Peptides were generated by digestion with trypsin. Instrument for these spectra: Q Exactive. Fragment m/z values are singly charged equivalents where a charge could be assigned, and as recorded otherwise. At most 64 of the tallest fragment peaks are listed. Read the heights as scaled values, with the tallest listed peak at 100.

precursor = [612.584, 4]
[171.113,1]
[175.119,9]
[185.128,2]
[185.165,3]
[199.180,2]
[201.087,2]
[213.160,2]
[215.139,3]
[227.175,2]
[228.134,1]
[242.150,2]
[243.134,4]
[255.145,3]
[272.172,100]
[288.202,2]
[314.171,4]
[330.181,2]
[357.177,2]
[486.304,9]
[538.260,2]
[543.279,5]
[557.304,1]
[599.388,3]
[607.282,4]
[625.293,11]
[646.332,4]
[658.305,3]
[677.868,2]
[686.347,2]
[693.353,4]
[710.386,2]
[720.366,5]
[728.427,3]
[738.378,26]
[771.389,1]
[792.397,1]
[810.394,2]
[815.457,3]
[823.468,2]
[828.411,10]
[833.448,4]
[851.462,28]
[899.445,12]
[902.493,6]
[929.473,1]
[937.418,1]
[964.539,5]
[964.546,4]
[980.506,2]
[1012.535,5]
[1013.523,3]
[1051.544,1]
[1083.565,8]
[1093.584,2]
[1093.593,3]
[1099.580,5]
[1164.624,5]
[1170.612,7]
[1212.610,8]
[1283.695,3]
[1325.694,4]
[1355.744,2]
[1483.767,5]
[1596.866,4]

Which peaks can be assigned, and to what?
int. GL (171.11), y_1 (175.12), int. AL (185.13), int. LL-CO (199.18), int. EA (201.09), int. LE-CO (215.14), int. LL (227.18), int. IAG (242.15), int. LE (243.13), y_2-NH3 (255.15), y_2 (272.17), int. LEA (314.17), int. AGLD (357.18), y_5 (557.30), b_6-H2O (607.28), b_6 (625.29), y_13++ (677.87), y_6 (686.35), a_7 (710.39), b_7-H2O (720.37), b_7 (738.38), a_8 (823.47), b_8-H2O (833.45), b_8 (851.46), y_8 (929.47), b_9 (964.55), b_10 (1093.59), y_10 (1099.58), b_11 (1164.62), y_11 (1170.61), y_12 (1283.70), y_14 (1483.77), y_15 (1596.87)

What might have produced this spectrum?
TVHDTALLLEAIAGLDKEGLDPR (0.99)

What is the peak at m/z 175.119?
m/z 175.119 is labelled y_1, which refers to the last residue (R), charge 1+.

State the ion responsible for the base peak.
m/z 272.172 = y_2; the last 2 residues (PR), charge 1+.